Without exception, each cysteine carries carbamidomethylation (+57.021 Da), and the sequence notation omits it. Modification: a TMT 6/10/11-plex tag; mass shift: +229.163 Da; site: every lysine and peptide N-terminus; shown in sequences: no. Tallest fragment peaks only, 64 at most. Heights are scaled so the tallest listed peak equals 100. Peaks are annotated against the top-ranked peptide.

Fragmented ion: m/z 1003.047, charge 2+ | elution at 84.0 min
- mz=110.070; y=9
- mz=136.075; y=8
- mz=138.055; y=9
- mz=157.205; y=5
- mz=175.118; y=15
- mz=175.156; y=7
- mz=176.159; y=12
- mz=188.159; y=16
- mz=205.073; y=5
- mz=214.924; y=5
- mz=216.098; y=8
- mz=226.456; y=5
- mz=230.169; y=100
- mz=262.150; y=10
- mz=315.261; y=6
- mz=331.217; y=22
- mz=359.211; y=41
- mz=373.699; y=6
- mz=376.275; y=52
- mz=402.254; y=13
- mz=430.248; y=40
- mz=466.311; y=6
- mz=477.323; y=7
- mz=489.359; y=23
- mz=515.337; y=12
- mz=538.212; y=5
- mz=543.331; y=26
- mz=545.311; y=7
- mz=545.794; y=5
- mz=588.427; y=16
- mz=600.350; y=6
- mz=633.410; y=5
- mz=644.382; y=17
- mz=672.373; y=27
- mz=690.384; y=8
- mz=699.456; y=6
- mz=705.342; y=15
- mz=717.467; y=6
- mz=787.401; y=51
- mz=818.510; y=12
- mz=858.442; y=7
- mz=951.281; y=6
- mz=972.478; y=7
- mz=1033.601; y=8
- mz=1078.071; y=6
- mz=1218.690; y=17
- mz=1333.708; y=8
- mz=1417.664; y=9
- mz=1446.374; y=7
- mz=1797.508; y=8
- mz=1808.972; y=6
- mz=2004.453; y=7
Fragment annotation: 216.098 int NT; 230.169 tag ion; 331.217 a1; 359.211 b1; 376.275 y1; 402.254 a2; 430.248 b2; 489.359 y2; 515.337 a3; 543.331 b3; 588.427 y3; 644.382 a4; 672.373 b4; 699.456 y4-H2O; 717.467 y4; 787.401 b5; 818.510 y5; 858.442 b6; 972.478 b7; 1033.601 y7; 1218.690 y9; 1333.708 y10; 1417.664 b11
Peptide: EALEN[Deamidated]ANTNTEVLK
Posterior probability: 0.99
Mods: deamidation on N5
Chemical formula: C80[13C]8H147N19[15N]2O31
Backbone bonds with an ion: 12 of 13
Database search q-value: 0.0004
Protein's organism: Homo sapiens
Residues whose order the peaks leave open: T8-N9

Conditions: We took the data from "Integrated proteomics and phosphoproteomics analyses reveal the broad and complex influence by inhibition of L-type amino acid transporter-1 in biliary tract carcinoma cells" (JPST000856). Sample source (organism): Homo sapiens. Recorded for this sample: strain: KKU-213; material: biliary tract cancer cells; extract: whole proteome. Protein digestion was performed with trypsin. Instrument for these spectra: Q Exactive.